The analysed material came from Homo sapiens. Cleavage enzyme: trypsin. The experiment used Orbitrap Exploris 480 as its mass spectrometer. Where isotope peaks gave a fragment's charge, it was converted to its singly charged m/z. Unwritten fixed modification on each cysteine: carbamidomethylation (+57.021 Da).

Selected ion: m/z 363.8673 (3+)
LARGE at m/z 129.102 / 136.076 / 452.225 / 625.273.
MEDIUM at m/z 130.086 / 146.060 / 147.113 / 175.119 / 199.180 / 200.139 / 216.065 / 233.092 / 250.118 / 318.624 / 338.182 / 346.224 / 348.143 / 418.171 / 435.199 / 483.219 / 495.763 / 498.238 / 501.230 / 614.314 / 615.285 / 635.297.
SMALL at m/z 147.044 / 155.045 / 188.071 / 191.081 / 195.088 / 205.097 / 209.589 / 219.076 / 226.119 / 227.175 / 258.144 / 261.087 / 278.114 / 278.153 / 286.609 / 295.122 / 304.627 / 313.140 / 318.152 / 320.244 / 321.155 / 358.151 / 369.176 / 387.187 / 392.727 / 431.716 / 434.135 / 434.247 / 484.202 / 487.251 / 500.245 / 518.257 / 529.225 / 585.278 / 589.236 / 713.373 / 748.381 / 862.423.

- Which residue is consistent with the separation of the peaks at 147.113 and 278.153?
  The gap equals 131.040 and corresponds to methionine (M), which has a residue mass of 131.040.

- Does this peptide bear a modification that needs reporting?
  Nope.

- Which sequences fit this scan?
  VKNIHGYMK
Probability: 0.99
Alternative assignments: none in contention

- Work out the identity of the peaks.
  y1-H2O = 129.102, y1-NH3 = 130.086, imm(Y) = 136.076, y1 = 147.113, y2 = 278.153, y5 2+ = 318.152, y7 2+ = 431.716, y8-NH3 2+ = 487.251, y8 2+ = 495.763, y4 = 498.238, y5 = 635.297, y6 = 748.381, y7 = 862.423

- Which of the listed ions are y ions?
  y1, y2, y4, y5, y6, y7 and y8.